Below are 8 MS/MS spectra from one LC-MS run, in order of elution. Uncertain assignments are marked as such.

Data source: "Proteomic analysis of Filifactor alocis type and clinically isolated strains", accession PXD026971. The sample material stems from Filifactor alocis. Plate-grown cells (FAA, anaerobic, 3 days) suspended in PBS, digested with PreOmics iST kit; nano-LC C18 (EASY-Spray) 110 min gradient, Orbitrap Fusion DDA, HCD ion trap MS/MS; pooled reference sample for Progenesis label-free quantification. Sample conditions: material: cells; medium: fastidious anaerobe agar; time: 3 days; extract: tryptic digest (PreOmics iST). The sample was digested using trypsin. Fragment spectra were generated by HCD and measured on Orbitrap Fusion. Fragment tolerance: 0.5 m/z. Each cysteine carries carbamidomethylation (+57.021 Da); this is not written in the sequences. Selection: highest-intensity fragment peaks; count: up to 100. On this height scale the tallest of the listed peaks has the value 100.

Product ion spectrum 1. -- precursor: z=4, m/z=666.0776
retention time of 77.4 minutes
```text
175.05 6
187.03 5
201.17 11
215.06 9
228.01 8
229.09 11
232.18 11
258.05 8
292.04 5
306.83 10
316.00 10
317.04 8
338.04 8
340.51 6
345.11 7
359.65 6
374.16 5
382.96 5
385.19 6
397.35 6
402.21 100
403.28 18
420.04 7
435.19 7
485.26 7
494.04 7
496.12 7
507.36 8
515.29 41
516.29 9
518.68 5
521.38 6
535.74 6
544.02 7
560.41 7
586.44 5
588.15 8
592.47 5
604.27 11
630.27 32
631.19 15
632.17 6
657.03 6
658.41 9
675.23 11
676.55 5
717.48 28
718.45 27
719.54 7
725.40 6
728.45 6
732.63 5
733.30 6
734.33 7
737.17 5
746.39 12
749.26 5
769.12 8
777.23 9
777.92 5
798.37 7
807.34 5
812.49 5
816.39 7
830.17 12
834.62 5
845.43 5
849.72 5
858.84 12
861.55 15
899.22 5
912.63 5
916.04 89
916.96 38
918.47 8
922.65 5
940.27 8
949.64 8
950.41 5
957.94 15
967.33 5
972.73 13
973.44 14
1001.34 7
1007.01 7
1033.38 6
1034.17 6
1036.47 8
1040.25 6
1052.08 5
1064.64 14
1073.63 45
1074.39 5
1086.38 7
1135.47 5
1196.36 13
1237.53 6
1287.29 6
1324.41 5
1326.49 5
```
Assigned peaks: 175.05 -> y1, 232.18 -> y2, 345.11 -> y3, 402.21 -> y4, 515.29 -> y5, 258.05 -> y5 2+, 630.27 -> y6, 316.00 -> y6 2+, 717.48 -> y7, 1237.53 -> y11, 957.94 -> y17 2+, 228.01 -> b2, 604.27 -> b5, 675.23 -> b6, 746.39 -> b7, 861.55 -> b8, 918.47 -> b9, 1033.38 -> b10, 1196.36 -> b11, 777.23 -> b14 2+, 858.84 -> b15 2+, 916.04 -> b16 2+, 972.73 -> b17 2+, 1073.63 -> b19 2+, 215.06 -> y2-NH3, 385.19 -> y4-NH3, 812.49 -> y8-H2O, 658.41 -> b6-NH3, 1064.64 -> b19-H2O 2+, 403.28 -> y4 13C, 516.29 -> y5 13C, 631.19 -> y6 13C
Peptide matches:
1) VKFDNAADGDYKVEYDLSDIGLGR isolated at M+1 [0.99]
PTMs: none; Calculated mass: 2659.2766 Da; Share of listed intensity explained: 55%; Precursor neutral mass: 2660.281 Da (M+1 peak); Residues the ladder does not order: V1-K2, F3-N5, K12-V13

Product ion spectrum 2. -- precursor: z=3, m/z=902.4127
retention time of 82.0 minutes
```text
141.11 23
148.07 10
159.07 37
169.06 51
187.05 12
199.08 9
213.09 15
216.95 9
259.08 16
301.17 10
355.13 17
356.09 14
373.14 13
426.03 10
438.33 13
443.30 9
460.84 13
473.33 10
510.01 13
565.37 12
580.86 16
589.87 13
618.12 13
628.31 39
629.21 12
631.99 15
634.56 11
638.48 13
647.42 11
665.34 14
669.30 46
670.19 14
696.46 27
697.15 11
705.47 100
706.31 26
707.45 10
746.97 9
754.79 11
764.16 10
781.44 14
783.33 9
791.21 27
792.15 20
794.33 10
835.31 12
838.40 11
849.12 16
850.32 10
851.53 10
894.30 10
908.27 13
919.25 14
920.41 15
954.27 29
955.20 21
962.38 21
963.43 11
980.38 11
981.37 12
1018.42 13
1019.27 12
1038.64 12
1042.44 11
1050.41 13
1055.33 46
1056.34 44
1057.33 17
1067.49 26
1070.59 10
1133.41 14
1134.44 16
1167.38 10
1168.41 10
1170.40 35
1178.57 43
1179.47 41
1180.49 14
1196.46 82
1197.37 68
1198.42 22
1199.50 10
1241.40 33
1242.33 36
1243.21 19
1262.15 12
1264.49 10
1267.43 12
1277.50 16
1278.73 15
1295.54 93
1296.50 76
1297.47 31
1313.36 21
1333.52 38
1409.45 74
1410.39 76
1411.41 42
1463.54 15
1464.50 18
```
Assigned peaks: 148.07 -> y1, 628.31 -> y5, 791.21 -> y6, 954.27 -> y7, 1055.33 -> y8, 1241.40 -> y9, 1409.45 -> y11, 705.47 -> y11 2+, 754.79 -> y12 2+, 919.25 -> y15 2+, 1018.42 -> y17 2+, 669.30 -> b6, 980.38 -> b9, 1067.49 -> b10, 1196.46 -> b11, 1295.54 -> b12, 1463.54 -> b14, 962.38 -> b9-H2O, 589.87 -> b11-H2O 2+, 1277.50 -> b12-H2O, 159.07 -> immonium W, 629.21 -> y5 13C, 670.19 -> b6 13C, 955.20 -> y7 13C, 963.43 -> b9-H2O 13C, 1197.37 -> b11 13C, 1296.50 -> b12 13C, 1410.39 -> y11 13C
Peptide matches:
1) ETMVAHPTLSEVPAWTYYHVDEE isolated at M+1 [0.99]
PTMs: none; Calculated mass: 2703.2163 Da; Share of listed intensity explained: 46%; Precursor neutral mass: 2704.216 Da (M+1 peak); Residues the ladder does not order: E1-H6, P7-T8, P13-A14, H19-E22

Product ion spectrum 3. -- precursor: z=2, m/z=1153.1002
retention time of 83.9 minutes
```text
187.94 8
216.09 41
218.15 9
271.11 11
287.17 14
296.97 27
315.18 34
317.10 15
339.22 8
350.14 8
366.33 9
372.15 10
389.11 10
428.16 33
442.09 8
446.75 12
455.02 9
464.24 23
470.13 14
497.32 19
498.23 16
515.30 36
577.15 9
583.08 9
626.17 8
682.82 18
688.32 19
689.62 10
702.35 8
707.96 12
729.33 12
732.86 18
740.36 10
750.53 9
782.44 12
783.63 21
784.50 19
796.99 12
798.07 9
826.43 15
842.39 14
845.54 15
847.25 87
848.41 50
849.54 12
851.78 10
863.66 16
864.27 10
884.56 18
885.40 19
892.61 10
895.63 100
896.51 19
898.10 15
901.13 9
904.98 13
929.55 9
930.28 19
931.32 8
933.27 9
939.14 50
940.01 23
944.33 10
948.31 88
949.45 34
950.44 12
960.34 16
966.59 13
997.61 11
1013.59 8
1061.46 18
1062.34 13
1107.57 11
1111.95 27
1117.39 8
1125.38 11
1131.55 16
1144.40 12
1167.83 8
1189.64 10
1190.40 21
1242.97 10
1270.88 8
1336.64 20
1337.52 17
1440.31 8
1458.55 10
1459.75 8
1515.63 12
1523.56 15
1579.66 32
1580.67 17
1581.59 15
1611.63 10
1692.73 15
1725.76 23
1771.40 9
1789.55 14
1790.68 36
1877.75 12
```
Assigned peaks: 218.15 -> y2, 317.10 -> y3, 464.24 -> y4, 750.53 -> y7, 847.25 -> y8, 948.31 -> y9, 1061.46 -> y10, 1189.64 -> y11, 1336.64 -> y12, 1579.66 -> y15, 1692.73 -> y16, 895.63 -> y17 2+, 939.14 -> y18 2+, 216.09 -> b2, 315.18 -> b3, 428.16 -> b4, 515.30 -> b5, 782.44 -> b8, 296.97 -> b3-H2O, 497.32 -> b5-H2O, 187.94 -> a2, 287.17 -> a3, 848.41 -> y8 13C, 949.45 -> y9 13C, 1062.34 -> y10 13C, 1337.52 -> y12 13C, 1580.67 -> y15 13C
Peptide matches:
1) NTVLSPLGGEFQITPSQAM(ox)VAK isolated at M+1 [0.99]
PTMs: oxidation on M19; Calculated mass: 2303.1831 Da; Share of listed intensity explained: 47%; Precursor neutral mass: 2304.186 Da (M+1 peak); Residues the ladder does not order: N1-T2, G9-E10, S16-A18, A21-K22

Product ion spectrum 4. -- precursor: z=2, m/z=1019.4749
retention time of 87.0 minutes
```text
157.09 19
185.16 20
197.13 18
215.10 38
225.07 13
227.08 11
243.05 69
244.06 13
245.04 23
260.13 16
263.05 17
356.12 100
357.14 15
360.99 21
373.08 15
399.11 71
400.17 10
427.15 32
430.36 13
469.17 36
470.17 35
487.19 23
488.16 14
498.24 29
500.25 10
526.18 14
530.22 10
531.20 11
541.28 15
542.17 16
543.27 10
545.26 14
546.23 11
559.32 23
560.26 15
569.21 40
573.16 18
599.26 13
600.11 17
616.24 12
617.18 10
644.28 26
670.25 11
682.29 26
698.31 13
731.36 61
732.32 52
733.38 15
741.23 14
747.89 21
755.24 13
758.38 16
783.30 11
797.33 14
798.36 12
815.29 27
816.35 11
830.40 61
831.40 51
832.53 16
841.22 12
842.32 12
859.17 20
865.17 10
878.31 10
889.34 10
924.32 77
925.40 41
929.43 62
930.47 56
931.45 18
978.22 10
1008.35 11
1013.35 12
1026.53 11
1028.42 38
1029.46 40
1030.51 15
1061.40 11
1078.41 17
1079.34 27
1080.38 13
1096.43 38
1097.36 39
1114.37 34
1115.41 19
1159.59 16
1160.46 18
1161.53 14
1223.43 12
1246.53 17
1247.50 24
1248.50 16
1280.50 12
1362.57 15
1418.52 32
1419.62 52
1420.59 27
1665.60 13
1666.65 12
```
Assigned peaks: 260.13 -> y2, 373.08 -> y3, 430.36 -> y4, 559.32 -> y5, 731.36 -> y7, 830.40 -> y8, 929.43 -> y9, 1028.42 -> y10, 1159.59 -> y11, 1246.53 -> y12, 1418.52 -> y14, 243.05 -> b2, 487.19 -> b4, 1008.35 -> b9, 1362.57 -> b13, 541.28 -> y5-H2O, 225.07 -> b2-H2O, 469.17 -> b4-H2O, 600.11 -> b5-H2O, 859.17 -> b8-H2O, 215.10 -> a2, 1079.34 -> a10
Peptide matches:
1) EIEDMGDSMVVVGDEGIIK isolated at M+2 [0.90]
PTMs: none; Calculated mass: 2034.9490 Da; Share of listed intensity explained: 27%; Precursor neutral mass: 2036.935 Da (M+2 peak); Residues the ladder does not order: E1-I2, E3-D4, G6-D7, I18-K19

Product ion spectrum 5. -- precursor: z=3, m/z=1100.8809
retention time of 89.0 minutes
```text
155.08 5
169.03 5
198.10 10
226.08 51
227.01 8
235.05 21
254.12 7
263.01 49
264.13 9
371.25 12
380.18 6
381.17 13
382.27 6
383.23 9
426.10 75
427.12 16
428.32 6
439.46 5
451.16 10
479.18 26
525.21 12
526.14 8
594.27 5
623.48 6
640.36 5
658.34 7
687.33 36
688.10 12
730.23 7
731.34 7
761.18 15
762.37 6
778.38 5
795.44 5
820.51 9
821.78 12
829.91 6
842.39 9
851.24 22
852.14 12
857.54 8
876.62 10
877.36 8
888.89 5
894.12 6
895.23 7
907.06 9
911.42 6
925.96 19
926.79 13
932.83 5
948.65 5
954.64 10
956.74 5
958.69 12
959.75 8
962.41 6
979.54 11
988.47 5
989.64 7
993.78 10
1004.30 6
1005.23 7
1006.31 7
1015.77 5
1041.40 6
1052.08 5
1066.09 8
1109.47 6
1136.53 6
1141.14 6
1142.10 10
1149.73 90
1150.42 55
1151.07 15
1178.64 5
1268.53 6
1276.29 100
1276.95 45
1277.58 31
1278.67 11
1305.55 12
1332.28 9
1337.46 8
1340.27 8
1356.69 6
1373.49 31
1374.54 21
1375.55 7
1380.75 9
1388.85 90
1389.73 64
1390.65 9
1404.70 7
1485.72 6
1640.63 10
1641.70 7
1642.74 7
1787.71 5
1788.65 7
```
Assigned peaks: 761.18 -> y7, 381.17 -> y7 2+, 1373.49 -> y13, 1640.63 -> y16, 1787.71 -> y17, 979.54 -> y19 2+, 1149.73 -> y23 2+, 851.24 -> y26 3+, 1340.27 -> y27 2+, 1388.85 -> y28 2+, 263.01 -> b2, 426.10 -> b3, 525.21 -> b4, 821.78 -> b16-H2O 2+, 235.05 -> a2, 1485.72 -> a15, 687.33 -> y13 2+ or y6-NH3, 1276.29 -> y26 2+ or y12, 427.12 -> b3 13C, 762.37 -> y7 13C, 1374.54 -> y13 13C, 1641.70 -> y16 13C, 1788.65 -> y17 13C
Peptide matches:
1) DFYVPQPGVPATAGIFPAVPQGTNN(deam)GRGENTK [0.75]
Precursor neutral mass: 3299.621 Da

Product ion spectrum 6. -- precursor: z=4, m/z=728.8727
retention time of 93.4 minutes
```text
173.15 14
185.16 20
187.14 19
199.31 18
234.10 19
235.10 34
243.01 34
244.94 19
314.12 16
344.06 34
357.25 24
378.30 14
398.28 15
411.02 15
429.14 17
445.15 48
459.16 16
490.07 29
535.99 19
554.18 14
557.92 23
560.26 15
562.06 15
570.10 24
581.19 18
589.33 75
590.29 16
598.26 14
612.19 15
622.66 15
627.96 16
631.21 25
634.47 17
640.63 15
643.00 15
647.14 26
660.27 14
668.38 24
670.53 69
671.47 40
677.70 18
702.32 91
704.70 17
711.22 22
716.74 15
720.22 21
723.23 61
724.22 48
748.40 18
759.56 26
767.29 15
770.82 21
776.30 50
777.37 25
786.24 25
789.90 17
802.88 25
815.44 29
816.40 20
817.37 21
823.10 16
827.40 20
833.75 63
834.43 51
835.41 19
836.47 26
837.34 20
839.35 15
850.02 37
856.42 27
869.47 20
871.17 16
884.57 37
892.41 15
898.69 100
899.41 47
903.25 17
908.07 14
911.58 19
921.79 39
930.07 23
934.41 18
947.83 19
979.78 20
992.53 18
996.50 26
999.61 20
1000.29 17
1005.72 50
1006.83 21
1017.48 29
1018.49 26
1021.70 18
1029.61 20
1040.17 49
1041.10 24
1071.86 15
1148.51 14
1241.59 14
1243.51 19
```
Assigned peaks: 490.07 -> y4, 589.33 -> y5, 702.32 -> y6, 815.44 -> y7, 1017.48 -> y9, 670.53 -> b11 2+, 776.30 -> b13 2+, 833.75 -> b14 2+, 898.69 -> b15 2+, 1005.72 -> b17 2+, 1040.17 -> b18-H2O 2+, 590.29 -> y5 13C, 816.40 -> y7 13C
Peptide matches:
1) HEMVQRPLNYAIVDEVDSILVDEAR isolated at M+1 [0.99]
PTMs: none; Calculated mass: 2910.4546 Da; Share of listed intensity explained: 26%; Precursor neutral mass: 2911.462 Da (M+1 peak); Residues the ladder does not order: H1-A11, I12-V13, D22-R25

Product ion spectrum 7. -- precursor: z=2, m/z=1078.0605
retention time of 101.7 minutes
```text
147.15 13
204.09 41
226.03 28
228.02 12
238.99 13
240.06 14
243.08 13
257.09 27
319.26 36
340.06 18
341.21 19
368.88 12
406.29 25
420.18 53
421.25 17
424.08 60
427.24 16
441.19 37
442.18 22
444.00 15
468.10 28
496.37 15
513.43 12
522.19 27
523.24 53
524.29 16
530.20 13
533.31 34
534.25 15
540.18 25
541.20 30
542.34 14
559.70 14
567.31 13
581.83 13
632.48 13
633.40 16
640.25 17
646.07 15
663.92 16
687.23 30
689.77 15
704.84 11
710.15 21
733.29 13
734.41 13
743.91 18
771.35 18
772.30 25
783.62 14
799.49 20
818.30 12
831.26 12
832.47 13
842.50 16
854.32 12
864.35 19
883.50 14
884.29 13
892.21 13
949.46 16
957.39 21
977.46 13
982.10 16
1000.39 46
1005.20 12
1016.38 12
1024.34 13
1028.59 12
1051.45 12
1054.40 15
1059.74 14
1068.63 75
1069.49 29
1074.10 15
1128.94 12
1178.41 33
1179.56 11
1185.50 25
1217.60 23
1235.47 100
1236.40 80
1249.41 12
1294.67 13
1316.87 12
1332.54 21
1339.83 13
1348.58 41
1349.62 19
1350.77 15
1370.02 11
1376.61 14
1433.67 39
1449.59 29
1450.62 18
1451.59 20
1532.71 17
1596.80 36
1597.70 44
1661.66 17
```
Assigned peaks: 147.15 -> y1, 204.09 -> y2, 319.26 -> y3, 420.18 -> y4, 533.31 -> y5, 632.48 -> y6, 733.29 -> y7, 864.35 -> y8, 977.46 -> y9, 1178.41 -> y11, 1235.47 -> y12, 1348.58 -> y13, 1449.59 -> y14, 1596.80 -> y15, 949.46 -> y18 2+, 257.09 -> b2, 1217.60 -> y12-H2O, 238.99 -> b2-H2O, 240.06 -> b2-NH3, 340.06 -> b3-H2O, 341.21 -> b3-NH3, 441.19 -> b4-H2O, 540.18 -> b5-H2O, 541.20 -> b5-NH3, 687.23 -> b6-H2O, 530.20 -> a5, 1068.63 -> prec-H2O 2+, 421.25 -> y4 13C, 534.25 -> y5 13C, 542.34 -> b5-NH3 13C, 1179.56 -> y11 13C, 1236.40 -> y12 13C, 1349.62 -> y13 13C, 1450.62 -> y14 13C, 1597.70 -> y15 13C
Peptide matches:
1) QQTTVFTIGSNIMTVITDGK isolated at M+1 [0.98]
PTMs: none; Calculated mass: 2153.1038 Da; Share of listed intensity explained: 47%; Precursor neutral mass: 2154.106 Da (M+1 peak); Residues the ladder does not order: T3-V5, S10-N11

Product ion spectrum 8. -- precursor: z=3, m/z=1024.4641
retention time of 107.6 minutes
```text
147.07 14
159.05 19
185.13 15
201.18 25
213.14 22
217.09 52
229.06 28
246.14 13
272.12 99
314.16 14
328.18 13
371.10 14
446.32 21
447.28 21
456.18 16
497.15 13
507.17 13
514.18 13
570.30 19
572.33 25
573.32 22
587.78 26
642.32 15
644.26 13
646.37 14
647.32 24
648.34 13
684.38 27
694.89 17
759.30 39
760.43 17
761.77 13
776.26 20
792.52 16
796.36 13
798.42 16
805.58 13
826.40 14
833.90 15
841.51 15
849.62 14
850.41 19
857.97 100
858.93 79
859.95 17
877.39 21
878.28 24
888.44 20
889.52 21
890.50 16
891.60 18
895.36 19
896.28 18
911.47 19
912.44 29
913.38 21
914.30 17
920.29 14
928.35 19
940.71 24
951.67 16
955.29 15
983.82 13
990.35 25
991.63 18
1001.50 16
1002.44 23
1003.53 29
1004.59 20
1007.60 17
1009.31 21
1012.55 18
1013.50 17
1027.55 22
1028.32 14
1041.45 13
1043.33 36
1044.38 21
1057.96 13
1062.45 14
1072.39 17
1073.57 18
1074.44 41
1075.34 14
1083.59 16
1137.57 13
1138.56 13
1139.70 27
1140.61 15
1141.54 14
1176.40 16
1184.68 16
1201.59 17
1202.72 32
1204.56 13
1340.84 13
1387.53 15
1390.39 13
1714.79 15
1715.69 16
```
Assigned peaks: 147.07 -> y1, 776.26 -> y8, 877.39 -> y9, 990.35 -> y10, 1176.40 -> y11, 1072.39 -> y19 2+, 1202.72 -> y21 2+, 928.35 -> b8, 1043.33 -> b9, 644.26 -> b11 2+, 694.89 -> b12 2+, 159.05 -> immonium W, 1044.38 -> b9 13C
Peptide matches:
1) HGWIGDYVDPM(ox)TFLDMWITASGNNDAK isolated at M+1 [0.45]
2) HGWIGDYVDPMTFLDM(ox)WITASGNNDAK isolated at M+1 [0.15]
Precursor neutral mass: 3070.370 Da (M+1 peak)